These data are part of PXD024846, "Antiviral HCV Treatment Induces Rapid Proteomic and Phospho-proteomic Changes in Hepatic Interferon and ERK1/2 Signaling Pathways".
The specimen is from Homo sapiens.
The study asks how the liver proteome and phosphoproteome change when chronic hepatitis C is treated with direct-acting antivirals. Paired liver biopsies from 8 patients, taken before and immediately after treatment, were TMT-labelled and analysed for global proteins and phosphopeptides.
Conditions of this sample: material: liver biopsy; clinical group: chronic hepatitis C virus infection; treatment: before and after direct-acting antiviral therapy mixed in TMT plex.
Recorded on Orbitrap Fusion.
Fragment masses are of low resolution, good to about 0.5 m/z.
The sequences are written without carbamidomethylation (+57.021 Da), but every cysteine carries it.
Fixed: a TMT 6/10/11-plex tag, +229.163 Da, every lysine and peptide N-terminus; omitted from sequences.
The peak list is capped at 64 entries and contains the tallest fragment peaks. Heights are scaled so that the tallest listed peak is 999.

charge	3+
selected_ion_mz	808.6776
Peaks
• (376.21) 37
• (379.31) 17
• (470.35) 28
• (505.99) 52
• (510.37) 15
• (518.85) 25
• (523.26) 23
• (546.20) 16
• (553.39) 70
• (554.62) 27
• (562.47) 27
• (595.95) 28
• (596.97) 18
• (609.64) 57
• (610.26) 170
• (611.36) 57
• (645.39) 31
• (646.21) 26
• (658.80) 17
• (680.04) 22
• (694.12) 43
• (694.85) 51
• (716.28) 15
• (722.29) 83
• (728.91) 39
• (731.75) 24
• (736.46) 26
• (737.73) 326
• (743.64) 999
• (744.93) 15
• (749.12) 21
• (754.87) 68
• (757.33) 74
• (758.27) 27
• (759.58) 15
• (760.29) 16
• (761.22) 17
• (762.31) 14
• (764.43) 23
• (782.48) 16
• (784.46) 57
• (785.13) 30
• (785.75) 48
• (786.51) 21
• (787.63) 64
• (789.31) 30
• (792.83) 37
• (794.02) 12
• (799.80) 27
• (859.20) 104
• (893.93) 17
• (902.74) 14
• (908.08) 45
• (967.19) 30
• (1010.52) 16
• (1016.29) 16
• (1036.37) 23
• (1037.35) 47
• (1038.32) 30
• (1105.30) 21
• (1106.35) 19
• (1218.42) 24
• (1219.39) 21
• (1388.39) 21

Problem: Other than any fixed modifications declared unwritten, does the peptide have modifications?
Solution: Reportable modification: yes; oxidation on M6, phosphorylation on S8, phosphorylation on S11, oxidation on M13 and oxidation on M15.

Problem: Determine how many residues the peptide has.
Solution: It has 16 residues.

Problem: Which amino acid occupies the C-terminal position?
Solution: Lysine, K.

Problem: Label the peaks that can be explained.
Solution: 376.21 y1, 523.26 y2, 610.26 y3, 757.33 y4, 1037.35 y6, 1036.37 b7, 470.35 y6-H3PO4^2+, 1010.52 y7-H3PO4, 562.47 y8-H3PO4^2+, 1105.30 b8-H3PO4, 553.39 b8-H3PO4^2+, 1218.42 b9-H3PO4, 609.64 b9-H3PO4^2+, 645.39 b10-H3PO4^2+, 728.91 b11-H3PO4^2+, 859.20 b13-H3PO4^2+, 758.27 y4 M+1, 1038.32 y6 M+1, 1106.35 b8-H3PO4 M+1, 1219.39 b9-H3PO4 M+1

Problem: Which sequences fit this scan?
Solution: ATDEDM(ox)QS(ph)LAS(ph)LM(ox)SM(ox)K
Estimated confidence: very high

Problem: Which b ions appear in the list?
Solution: b7.

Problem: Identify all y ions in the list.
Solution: y1, y2, y3, y4 and y6.

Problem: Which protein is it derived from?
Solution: EH domain-binding protein 1 (EHBP1, Q8NDI1), residues 164 to 179.